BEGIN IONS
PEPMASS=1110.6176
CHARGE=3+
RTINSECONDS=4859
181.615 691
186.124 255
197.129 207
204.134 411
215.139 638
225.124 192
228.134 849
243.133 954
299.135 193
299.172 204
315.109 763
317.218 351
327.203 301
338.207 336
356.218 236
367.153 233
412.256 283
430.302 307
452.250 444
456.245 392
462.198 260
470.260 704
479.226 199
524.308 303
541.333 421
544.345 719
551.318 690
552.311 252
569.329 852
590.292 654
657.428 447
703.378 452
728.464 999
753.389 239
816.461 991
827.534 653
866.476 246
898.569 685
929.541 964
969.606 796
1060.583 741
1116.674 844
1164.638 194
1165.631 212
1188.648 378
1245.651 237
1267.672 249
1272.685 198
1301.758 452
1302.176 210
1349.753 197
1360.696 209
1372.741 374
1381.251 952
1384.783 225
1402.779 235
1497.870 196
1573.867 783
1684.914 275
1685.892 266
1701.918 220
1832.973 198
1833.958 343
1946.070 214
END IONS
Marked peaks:
- 204.134: y2 +GK
- 317.218: y3 +I
- 430.302: y4 +L
- 544.345: y5 +N
- 657.428: y6 +L
- 728.464: y7 +A
- 827.534: y8 +V
- 898.569: y9 +A
- 969.606: y10 +A
- 1116.674: y11 +F
- 1301.758: y13 +GQ
- 1573.867: y17
- 1701.918: y18 +Q
- 1832.973: y19 +M
- 1381.251: y27^2+
- 243.133: b2 +EL
- 356.218: b3 +L
- 470.260: b4 +N
- 569.329: b5 +V
- 1384.783: b12
- 1497.870: b13 +L
- 186.124: y2-18
- 1684.914: y18-17
- 1372.741: y27-17^2+
- 225.124: b2-18
- 338.207: b3-18
- 452.250: b4-18
- 551.318: b5-18
- 215.139: a2
- 541.333: a5
- 197.129: int VP
- 228.134: int LN
- 299.135: int PSN
- 299.172: int ALN
- 327.203: int LNV
- 412.256: int ALNL
- 462.198: int PSNY
- 590.292: int PSNYK
- 703.378: int PSNYKI
Ranked matches:
* ELLNVPSNYKILLMQGGGTGQFAAVALNLIGK [0.99]
Mods: none
Monoisotopic mass: 3328.8217 Da
Protein's organism: Drosophila melanogaster
Residues whose order the peaks leave open: E1-L2, P6-L12, G16-T19, G20-Q21, G31-K32

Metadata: The sample was sourced from Drosophila melanogaster. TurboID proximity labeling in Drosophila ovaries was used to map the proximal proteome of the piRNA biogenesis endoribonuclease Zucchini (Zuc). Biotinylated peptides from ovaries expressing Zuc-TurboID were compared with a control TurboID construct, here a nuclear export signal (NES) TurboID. Sample details: material: ovary; extract: streptavidin-enriched biotinylated peptides. Proteins were proteolysed with trypsin. Precursors were fragmented using HCD; instrument: Orbitrap Eclipse.